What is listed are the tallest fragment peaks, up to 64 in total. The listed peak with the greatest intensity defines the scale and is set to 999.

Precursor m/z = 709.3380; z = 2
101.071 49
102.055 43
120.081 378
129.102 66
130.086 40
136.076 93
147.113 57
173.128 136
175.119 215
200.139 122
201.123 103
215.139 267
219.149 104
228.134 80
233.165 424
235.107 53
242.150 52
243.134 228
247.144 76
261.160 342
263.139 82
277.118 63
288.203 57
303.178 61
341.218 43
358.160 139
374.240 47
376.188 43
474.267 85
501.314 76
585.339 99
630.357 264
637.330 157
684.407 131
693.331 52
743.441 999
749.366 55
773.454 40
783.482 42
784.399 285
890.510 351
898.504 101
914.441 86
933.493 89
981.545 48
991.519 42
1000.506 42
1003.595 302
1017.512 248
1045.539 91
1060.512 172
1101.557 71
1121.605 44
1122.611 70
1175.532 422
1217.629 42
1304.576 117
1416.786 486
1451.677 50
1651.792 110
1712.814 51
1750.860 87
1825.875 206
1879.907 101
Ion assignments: 175.119: y(1) +R; 474.267: y(4) +AID; 637.330: y(5) +Y; 784.399: y(6) +F; 1060.512: y(8) +FE; 1175.532: y(9) +D; 1304.576: y(10) +E; 243.134: b(2) +LE; 358.160: b(3) +D; 215.139: a(2); 102.055: immonium E; 120.081: immonium F; 136.076: immonium Y
Potential peptides:
  LEDFEFYAIDR - 99%
PTMs: none
Molecular formula: C66H92N14O21
Calculated mass: 1416.6561 Da
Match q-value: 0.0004
Observed mass: 1416.661 Da

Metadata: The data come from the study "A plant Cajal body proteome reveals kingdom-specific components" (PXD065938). This sample is of Nicotiana benthamiana origin. For digestion, trypsin was used. Charge deconvolution was applied to those fragments whose charge was readable.